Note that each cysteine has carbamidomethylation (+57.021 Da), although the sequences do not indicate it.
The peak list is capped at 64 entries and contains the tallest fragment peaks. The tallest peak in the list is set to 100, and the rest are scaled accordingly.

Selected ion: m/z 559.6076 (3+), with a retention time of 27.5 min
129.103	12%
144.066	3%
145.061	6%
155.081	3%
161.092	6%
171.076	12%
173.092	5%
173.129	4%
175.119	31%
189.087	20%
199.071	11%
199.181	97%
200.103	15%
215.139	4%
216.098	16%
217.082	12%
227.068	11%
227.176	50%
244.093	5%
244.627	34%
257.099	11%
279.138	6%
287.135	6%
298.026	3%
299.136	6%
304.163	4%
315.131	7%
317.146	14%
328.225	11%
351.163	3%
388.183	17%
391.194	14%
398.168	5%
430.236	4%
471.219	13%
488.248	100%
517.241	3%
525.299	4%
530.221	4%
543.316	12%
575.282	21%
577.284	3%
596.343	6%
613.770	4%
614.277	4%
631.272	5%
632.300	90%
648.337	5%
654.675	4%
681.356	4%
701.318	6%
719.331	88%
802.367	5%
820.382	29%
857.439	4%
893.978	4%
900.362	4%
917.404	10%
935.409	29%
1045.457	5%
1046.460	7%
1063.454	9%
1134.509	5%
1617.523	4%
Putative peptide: LLTSQAQDTSGSPSER (99%)
Modified residues: none
Protein: B-cell CLL/lymphoma 6 member B protein (BCL6B, Q8N143)
Species: Homo sapiens
Order taken from the database: S4-Q5, A6-Q7
Annotated peaks: 175.12 y1, 304.16 y2, 391.19 y3, 488.25 y4, 244.63 y4++, 575.28 y5, 632.30 y6, 719.33 y7, 820.38 y8, 935.41 y9, 1134.51 y11, 227.18 b2, 328.23 b3, 543.32 b5, 857.44 b8, 287.14 y2-NH3, 471.22 y4-NH3, 279.14 y5-H2O++, 701.32 y7-H2O, 351.16 y7-H2O++, 802.37 y8-H2O, 917.40 y9-H2O, 1045.46 y10-H2O, 525.30 b5-H2O, 596.34 b6-H2O, 199.18 a2, 145.06 SG internal, 161.09 TS-CO internal, 171.08 TS-H2O internal, 189.09 TS internal, 199.07 DT-H2O internal, 200.10 QA internal, 215.14 LT internal, 216.10 SQ internal, 217.08 DT internal, 244.09 QD internal, 299.14 TSQ-H2O internal, 315.13 AQD internal, 317.15 TSQ internal, 388.18 TSQA internal

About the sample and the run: Derived from Homo sapiens. Fragmentation type: HCD.